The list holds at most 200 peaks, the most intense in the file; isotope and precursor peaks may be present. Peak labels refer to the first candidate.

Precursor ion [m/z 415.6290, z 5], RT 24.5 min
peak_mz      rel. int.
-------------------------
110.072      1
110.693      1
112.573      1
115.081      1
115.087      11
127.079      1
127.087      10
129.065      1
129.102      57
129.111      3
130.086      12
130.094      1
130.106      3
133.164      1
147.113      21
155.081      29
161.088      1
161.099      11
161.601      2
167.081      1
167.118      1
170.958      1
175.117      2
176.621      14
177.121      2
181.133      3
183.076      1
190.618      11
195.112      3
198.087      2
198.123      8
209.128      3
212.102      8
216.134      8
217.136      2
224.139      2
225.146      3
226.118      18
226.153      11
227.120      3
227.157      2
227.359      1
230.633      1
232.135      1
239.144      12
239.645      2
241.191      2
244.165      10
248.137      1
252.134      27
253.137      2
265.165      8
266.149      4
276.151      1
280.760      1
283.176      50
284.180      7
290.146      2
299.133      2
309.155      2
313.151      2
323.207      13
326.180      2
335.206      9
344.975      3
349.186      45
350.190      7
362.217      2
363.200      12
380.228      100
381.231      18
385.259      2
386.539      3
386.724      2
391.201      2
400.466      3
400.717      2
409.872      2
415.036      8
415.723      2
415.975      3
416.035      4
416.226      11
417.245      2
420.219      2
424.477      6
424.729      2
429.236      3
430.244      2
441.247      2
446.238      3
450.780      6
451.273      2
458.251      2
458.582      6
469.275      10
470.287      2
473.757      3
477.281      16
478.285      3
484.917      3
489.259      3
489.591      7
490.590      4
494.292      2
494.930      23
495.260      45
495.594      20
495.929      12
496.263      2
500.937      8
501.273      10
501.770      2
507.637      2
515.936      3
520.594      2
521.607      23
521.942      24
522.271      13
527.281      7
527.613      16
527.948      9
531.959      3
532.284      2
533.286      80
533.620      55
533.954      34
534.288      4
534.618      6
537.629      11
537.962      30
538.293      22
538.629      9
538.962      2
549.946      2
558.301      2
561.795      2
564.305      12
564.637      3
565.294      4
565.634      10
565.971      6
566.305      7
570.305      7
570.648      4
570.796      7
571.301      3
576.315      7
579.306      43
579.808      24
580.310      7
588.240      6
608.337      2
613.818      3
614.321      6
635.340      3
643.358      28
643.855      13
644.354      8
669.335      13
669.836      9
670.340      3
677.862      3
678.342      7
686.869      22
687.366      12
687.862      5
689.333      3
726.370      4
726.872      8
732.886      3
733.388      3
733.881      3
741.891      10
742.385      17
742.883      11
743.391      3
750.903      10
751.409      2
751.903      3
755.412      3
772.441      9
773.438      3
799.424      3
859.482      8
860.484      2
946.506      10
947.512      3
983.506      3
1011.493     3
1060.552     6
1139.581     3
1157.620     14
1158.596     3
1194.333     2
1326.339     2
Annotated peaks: 380.23 b4; 533.29 y14+++; 129.10 y1-H2O; 533.62 y14+++ 13C; 283.18 b3; 349.19 PGPP internal; 579.31 y10++; 533.95 y14+++ 13C2; 155.08 PG internal; 643.36 y11++; 252.13 PGP internal; 579.81 y10++ 13C; 686.87 y12++; 538.29 PPQSK internal; 147.11 y1; 226.12 PQ internal; 381.23 b4 13C; 742.39 y13-NH3++; 477.28 b5; 643.86 y11++ 13C; 363.20 b4-NH3; 130.09 y1-NH3; 239.14 b5++; 687.37 y12++ 13C; 190.62 b4++; 226.15 b2; 742.88 y13-NH3++ 13C; 469.28 y4; 565.63 y15+++; 127.09 PG-CO internal; 750.90 y13++; 501.27 y13+++ 13C; 741.89 y13-H2O++; 946.51 y8; 772.44 y6; 212.10 PN internal; 198.12 PQ-CO internal; 500.94 y13+++; 216.13 SK internal; 859.48 y7; 265.17 b3-H2O; 644.35 y11++ 13C2; 570.80 y10-NH3++; 284.18 b3 13C; 580.31 y10++ 13C2; 570.31 y10-H2O++; 350.19 PGPP internal 13C; 566.31 y15+++ 13C2; 1060.55 y9; 565.97 y15+++ 13C; 687.86 y12++ 13C2; 266.15 b3-NH3; 534.29 y14+++ 13C3; 677.86 y12-H2O++; 446.24 PGPPP internal; 743.39 y13-NH3++ 13C2; 799.42 y14++; 478.29 b5 13C; 947.51 y8 13C; 429.24 y11+++; 755.41 y6-NH3; 195.11 PP internal; 386.54 y10+++; 571.30 y10-NH3++ 13C; 689.33 PNSSFR internal; 473.76 y8++; 209.13 y5+++; 227.12 PQ internal 13C; 773.44 y6 13C; 362.22 b4-H2O; 751.41 y13++ 13C; 253.14 PGP internal 13C; 860.48 y7 13C; 239.65 b5++ 13C; 313.15 PQS internal; 441.25 PQSK internal; 386.72 y6++; 299.13 PNS internal; 458.25 y12+++; 227.16 b2 13C; 217.14 SK internal 13C; 167.12 PP-CO internal; 230.63 b5-NH3++
Candidate peptides:
- KPGPPPQSKPNSSFRPPQK | high
Modifications: none
Formula: C93H148N28O26
Monoisotopic mass: 2073.1120 Da
Error: -1.6 ppm
Cleavages seen: 15 of 18
Protein match: Serine/threonine-protein kinase PAK 6 (PAK6, Q9NQU5)
Location: 278-296
Taxon: Homo sapiens
Precursor neutral mass: 2073.109 Da

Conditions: Sample from Homo sapiens. Fragmentation used: HCD.